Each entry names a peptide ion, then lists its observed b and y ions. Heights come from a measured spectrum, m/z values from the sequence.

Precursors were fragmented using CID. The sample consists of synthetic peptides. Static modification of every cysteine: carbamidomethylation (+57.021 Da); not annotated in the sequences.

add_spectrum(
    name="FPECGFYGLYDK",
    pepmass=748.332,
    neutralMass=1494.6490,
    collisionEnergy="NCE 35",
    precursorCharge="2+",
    msms=[(245.128, 3, "b2"), (262.140, 4, "y2"), (374.171, 4, "b3"), (425.203, 10, "y3"), (534.202, 3, "b4"), (538.287, 3, "y4"), (561.750, 1, "y9^2"), (591.223, 2, "b5"), (595.309, 16, "y5"), (674.798, 100, "y11^2"), (738.292, 3, "b6"), (758.372, 14, "y6"), (901.355, 4, "b7"), (905.440, 6, "y7"), (958.376, 2, "b8"), (962.462, 26, "y8"), (1071.460, 7, "b9"), (1122.492, 28, "y9"), (1234.524, 5, "b10"), (1251.535, 23, "y10"), (1348.588, 2, "y11"), (1349.551, 9, "b11")]
)

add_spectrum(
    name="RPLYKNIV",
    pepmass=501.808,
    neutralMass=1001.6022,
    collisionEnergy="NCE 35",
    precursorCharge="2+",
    msms=[(231.170, 6, "y2"), (254.161, 8, "b2"), (329.705, 3, "b5^2"), (345.213, 2, "y3"), (367.245, 12, "b3"), (386.727, 7, "b6^2"), (423.758, 11, "y7^2"), (443.269, 100, "b7^2"), (473.308, 8, "y4"), (530.309, 34, "b4"), (636.372, 2, "y5"), (658.404, 61, "b5"), (772.446, 19, "b6"), (846.508, 5, "y7"), (885.531, 2, "b7")]
)

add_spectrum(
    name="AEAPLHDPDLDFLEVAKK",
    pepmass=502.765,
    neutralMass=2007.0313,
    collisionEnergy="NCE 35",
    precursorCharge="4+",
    msms=[(173.626, 3, "y3^2"), (201.087, 6, "b2"), (417.758, 1, "y7^2"), (547.294, 1, "y14^3"), (574.356, 1, "y5"), (579.645, 21, "y15^3"), (603.324, 100, "y16^3"), (637.853, 2, "y11^2"), (646.339, 3, "y17^3"), (763.896, 2, "y13^2")]
)

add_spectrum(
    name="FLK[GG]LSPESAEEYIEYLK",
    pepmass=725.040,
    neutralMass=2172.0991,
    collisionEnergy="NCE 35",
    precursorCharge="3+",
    msms=[(260.197, 4, "y2"), (261.160, 5, "b2"), (400.737, 1, "b6^2"), (414.729, 2, "y6^2"), (423.260, 25, "y3"), (465.258, 3, "b7^2"), (479.250, 2, "y7^2"), (503.298, 14, "b3"), (508.774, 5, "b8^2"), (543.771, 1, "y8^2"), (544.293, 15, "b9^2"), (552.303, 44, "y4"), (579.290, 3, "y9^2"), (608.814, 21, "b10^2"), (616.382, 21, "b4"), (622.806, 8, "y10^2"), (665.387, 40, "y5"), (673.335, 19, "b11^2"), (687.327, 2, "y11^2"), (703.414, 34, "b5"), (735.854, 20, "y12^2"), (754.867, 17, "b12^2"), (779.370, 16, "y13^2"), (811.409, 9, "b13^2"), (828.450, 48, "y6"), (835.912, 11, "y14^2"), (875.930, 29, "b14^2"), (929.509, 12, "b7"), (957.493, 100, "y7"), (1014.004, 24, "b16^2"), (1016.541, 6, "b8"), (1086.535, 22, "y8"), (1087.578, 20, "b9"), (1157.573, 4, "y9"), (1216.621, 3, "b10"), (1244.604, 5, "y10"), (1345.663, 1, "b11")]
)